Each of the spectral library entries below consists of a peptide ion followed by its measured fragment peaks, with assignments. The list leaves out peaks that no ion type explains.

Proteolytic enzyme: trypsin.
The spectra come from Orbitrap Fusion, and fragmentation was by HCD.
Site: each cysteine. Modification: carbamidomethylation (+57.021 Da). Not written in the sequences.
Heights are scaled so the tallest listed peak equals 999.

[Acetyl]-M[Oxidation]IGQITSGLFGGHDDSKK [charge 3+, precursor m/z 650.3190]
(120.081 : 273) <F immonium>
(129.102 : 243) <y1-18>
(130.086 : 65) <y1-17>
(143.118 : 55) <internal IG-28>
(147.113 : 133) <y1>
(162.058 : 62) <a1>
(171.113 : 84) <internal IG>
(186.087 : 135) <internal GQ>
(187.144 : 56) <internal IT-28>
(190.053 : 999) <b1>
(214.155 : 63) <internal QI-28>
(215.138 : 61) <internal IT>
(242.150 : 90) <internal QI>
(275.143 : 48) <a2>
(299.171 : 245) <internal IGQ>
(303.137 : 84) <b2>
(360.159 : 71) <b3>
(362.239 : 89) <y3>
(477.267 : 57) <y4>
(624.305 : 179) <y12^2>
(674.827 : 320) <y13^2>
(731.370 : 213) <y14^2>
(786.888 : 98) <y15-17^2>
(795.398 : 64) <y15^2>
(814.901 : 51) <y16-18^2>
(815.400 : 66) <y16-17^2>
(815.901 : 76) <y16-17^2 M+1>
(823.910 : 317) <y16^2>
(843.394 : 159) <y8>
(880.451 : 260) <y17^2>
(990.459 : 195) <y9>
(1160.569 : 95) <y11>
(1247.604 : 107) <y12>
(1348.645 : 146) <y13>
Est. probability: 0.99

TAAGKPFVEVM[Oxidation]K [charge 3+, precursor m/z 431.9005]
(120.081 : 113) <F immonium>
(129.102 : 999) <y1-18>
(130.087 : 102) <y1-17>
(145.097 : 538) <a2>
(147.113 : 169) <y1>
(173.092 : 149) <b2>
(226.118 : 37) <b3-18>
(257.160 : 57) <internal AGK>
(294.148 : 59) <y2>
(344.196 : 57) <internal PFV>
(393.216 : 67) <y3>
(458.262 : 39) <y4-64>
(473.240 : 116) <internal PFVE>
(557.331 : 33) <y5-64>
(572.309 : 87) <internal PFVEV>
(621.328 : 43) <y5>
(704.398 : 39) <y6-64>
(801.450 : 263) <y7-64>
(865.448 : 190) <y7>
Est. probability: 0.99

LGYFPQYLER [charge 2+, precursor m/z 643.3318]
(120.081 : 398) <F immonium>
(136.076 : 821) <Y immonium>
(143.118 : 47) <a2>
(171.113 : 69) <b2>
(175.119 : 241) <y1>
(215.140 : 60) <internal LE-28>
(226.118 : 78) <internal PQ>
(243.134 : 92) <internal LE>
(334.176 : 314) <b3>
(389.181 : 49) <internal PQY>
(403.212 : 296) <y6^2>
(580.307 : 74) <y4>
(708.367 : 74) <y5>
(805.420 : 999) <y6>
(952.491 : 211) <y7>
(1115.561 : 53) <y8>
(1116.558 : 60) <y8 M+1>
(1172.568 : 57) <y9>
Est. probability: 0.99